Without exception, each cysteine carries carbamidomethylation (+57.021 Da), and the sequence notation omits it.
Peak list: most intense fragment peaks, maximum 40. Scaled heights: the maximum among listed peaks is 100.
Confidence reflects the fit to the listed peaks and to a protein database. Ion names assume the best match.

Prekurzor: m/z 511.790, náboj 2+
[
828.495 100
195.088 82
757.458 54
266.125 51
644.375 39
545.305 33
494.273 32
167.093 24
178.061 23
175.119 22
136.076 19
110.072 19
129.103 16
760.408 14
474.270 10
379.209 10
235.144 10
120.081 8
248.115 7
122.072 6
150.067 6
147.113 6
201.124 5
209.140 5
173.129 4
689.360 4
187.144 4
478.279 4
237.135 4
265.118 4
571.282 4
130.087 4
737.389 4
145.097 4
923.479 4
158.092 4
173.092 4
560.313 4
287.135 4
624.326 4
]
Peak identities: y(1) 175.12; y(4) 474.27; y(5) 545.31; y(6) 644.38; y(7) 757.46; y(8) 828.50; b(2) 195.09; b(3) 266.13; b(4) 379.21; b(5) 478.28; y(1)-NH3 158.09; y(2)-NH3 287.14; b(3)-H2O 248.12; a(2) 167.09; imm(H) 110.07
Suggested sequence: GHALVAGIER, 0.99
Elemental formula: C44H75N15O13
Calculated monoisotopic mass: 1021.5669 Da
Bond coverage: 6 of 9
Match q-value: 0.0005
Cleavage: one end was not made by the enzyme
Order not fixed by the main ion series: G1-H2, G7-E9

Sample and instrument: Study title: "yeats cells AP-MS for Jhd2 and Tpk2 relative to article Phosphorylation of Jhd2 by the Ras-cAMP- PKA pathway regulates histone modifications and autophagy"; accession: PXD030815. The sample was obtained from Saccharomyces cerevisiae. Digested with trypsin. Which instrument and fragmentation? Q Exactive HF and HCD.